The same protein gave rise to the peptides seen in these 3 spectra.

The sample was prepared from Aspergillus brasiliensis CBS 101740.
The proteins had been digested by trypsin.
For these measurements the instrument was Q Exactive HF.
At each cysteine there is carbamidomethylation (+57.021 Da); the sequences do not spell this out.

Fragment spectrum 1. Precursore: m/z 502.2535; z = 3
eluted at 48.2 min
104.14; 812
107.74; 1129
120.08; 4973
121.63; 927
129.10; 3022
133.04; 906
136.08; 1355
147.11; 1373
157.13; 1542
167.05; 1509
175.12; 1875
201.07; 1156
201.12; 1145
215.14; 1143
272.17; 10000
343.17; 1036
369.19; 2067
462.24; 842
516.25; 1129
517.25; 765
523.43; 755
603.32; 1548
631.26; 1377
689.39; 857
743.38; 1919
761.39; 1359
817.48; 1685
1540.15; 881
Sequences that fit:
1. ARDFLASLDEDPR: 0.99
Peak labels: 120.08 immonium F; 175.12 y1+; 201.12 int. SL; 272.17 y2+; 343.17 b3+; 369.19 y3-H2O+; 603.32 b5+; 631.26 y5+; 743.38 b7-H2O+; 761.39 b7+

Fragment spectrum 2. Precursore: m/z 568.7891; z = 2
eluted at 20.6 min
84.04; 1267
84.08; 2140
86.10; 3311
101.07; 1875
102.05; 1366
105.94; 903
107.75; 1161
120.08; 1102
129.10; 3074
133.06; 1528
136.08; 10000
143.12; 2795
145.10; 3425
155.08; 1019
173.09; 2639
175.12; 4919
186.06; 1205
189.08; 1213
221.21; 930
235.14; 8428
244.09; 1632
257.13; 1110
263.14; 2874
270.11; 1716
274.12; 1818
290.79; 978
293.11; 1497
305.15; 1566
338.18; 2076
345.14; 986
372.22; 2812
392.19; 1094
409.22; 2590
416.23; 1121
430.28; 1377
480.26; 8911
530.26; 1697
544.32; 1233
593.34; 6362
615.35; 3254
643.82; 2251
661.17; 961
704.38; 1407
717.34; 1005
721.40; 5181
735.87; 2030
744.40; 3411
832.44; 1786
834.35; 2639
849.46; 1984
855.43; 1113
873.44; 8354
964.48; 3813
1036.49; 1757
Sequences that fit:
1. ATDQQIAAYR: 0.99
Peak labels: 84.04 immonium Q-NH3; 86.10 immonium L/I; 101.07 immonium Q; 136.08 immonium Y; 145.10 a2+; 155.08 b2-H2O+; 173.09 b2+; 175.12 y1+; 244.09 int. DQ; 257.13 int. QQ; 270.11 b3-H2O+; 338.18 y2+; 345.14 int. TDQ; 392.19 y3-NH3+; 409.22 y3+; 480.26 y4+; 593.34 y5+; 704.38 y6-NH3+; 721.40 y6+; 849.46 y7+; 964.48 y8+

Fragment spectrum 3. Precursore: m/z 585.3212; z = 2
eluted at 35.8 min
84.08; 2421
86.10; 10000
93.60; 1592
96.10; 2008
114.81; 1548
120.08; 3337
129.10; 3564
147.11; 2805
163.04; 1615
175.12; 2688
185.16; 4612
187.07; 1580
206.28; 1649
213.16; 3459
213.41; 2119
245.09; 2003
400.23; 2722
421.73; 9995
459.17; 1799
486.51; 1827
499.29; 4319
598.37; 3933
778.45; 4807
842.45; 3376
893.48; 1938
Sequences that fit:
1. VLDPM(ox)VVGPAR: 0.99
Peak labels: 86.10 immonium L/I; 175.12 y1+; 185.16 a2+; 213.16 b2+; 245.09 int. PM(ox); 400.23 y4+; 421.73 y8++; 499.29 y5+; 598.37 y6+; 842.45 y8+; 893.48 y9-CH4SO+

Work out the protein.
VWFA domain-containing protein (ASPBRDRAFT_178676, A0A1L9UGZ4).

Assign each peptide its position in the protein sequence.
ATDQQIAAYR (111-120), VLDPMVVGPAR (265-275), ARDFLASLDEDPR (335-347).

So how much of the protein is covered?
7% coverage, from 34 of 523 residues.